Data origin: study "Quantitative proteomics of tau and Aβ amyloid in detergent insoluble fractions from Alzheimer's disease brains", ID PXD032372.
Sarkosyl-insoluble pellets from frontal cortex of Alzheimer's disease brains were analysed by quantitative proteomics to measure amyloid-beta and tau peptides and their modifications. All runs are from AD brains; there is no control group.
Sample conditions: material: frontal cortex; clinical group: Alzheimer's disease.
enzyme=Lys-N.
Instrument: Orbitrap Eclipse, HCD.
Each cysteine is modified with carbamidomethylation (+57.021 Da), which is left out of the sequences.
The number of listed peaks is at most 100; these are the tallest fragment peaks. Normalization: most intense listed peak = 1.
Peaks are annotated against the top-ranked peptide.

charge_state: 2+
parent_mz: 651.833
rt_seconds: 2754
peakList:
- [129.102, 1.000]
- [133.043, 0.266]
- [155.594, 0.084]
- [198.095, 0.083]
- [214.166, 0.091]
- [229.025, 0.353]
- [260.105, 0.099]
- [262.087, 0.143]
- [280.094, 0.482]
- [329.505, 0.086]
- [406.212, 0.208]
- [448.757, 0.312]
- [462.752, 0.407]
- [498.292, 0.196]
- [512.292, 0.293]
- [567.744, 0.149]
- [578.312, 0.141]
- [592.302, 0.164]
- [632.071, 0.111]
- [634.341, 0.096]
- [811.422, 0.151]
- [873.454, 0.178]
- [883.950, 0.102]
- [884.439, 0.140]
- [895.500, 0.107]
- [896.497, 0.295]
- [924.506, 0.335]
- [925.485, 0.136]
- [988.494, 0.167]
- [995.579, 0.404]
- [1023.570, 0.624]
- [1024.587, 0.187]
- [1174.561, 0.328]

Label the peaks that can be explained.
280.094: y2, 873.454: y7, 988.494: y8, 1174.561: y9, 811.422: b6, 406.212: b6^2, 924.506: b7, 462.752: b7^2, 1023.570: b8, 512.292: b8^2, 592.302: b9^2, 262.087: y2-H2O, 995.579: a8, 260.105: internal VC, 133.043: immonium C(cam)

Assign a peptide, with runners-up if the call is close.
KWDRPQIVCT
Match confidence: 99%
Also possible: none close

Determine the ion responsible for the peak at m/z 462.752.
The m/z 462.752 peak is b7^2, meaning the first 7 residues (KWDRPQI), charge 2+.

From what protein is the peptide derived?
Neurocan core protein (NCAN, O14594), residues 1263 to 1272.

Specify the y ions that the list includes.
y2, y7, y8 and y9.

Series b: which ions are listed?
b6, b7, b8 and b9.